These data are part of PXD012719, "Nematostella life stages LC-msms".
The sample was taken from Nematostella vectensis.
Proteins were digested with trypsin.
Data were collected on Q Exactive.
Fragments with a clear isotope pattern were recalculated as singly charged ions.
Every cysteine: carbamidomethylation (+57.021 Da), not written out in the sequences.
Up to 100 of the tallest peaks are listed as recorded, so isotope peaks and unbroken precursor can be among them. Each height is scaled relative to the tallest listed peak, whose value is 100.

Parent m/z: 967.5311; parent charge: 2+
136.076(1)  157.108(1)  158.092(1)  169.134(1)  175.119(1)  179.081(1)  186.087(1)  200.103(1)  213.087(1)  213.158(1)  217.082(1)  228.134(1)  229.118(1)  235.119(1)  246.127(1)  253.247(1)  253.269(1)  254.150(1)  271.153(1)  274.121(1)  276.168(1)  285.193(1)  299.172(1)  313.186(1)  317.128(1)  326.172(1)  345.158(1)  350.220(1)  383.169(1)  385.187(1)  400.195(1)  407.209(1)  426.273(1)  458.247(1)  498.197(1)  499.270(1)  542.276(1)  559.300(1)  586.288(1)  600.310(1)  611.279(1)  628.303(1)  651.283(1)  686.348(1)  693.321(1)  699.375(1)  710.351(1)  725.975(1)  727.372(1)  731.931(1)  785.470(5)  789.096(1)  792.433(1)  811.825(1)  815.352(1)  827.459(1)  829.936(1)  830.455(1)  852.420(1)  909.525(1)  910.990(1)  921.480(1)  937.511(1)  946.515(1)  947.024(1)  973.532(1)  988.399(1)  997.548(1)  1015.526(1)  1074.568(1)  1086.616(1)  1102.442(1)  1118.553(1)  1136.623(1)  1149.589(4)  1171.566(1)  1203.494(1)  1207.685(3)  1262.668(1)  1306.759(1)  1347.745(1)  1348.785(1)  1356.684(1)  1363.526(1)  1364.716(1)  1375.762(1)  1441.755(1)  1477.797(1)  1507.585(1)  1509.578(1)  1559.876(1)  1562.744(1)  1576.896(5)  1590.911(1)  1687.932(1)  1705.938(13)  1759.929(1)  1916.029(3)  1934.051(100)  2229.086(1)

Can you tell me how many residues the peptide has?
17 amino acid residues.

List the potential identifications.
* IDENRVPIPDLIPVGMR - 99%

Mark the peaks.
mz,ion
175.119,y1
559.300,y5
785.470,y7
997.548,y9
1207.685,y11
1306.759,y12
731.931,y13²⁺
1576.896,y14
1705.938,y15
910.990,y16²⁺
229.118,b2
628.303,b5
727.372,b6
937.511,b8
1149.589,b10
1262.668,b11
1375.762,b12
1759.929,b16
157.108,y1-H2O
158.092,y1-NH3
542.276,y5-NH3
1559.876,y14-NH3
1687.932,y15-H2O
611.279,b5-NH3
710.351,b6-NH3
600.310,a5
699.375,a6
1934.051,parent
254.150,internal PVG
326.172,internal IPD
385.187,internal PVGM
400.195,internal ENR

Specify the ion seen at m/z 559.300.
The peak at m/z 559.300 comes from y5, that is, the last 5 residues (PVGMR), charge 1+.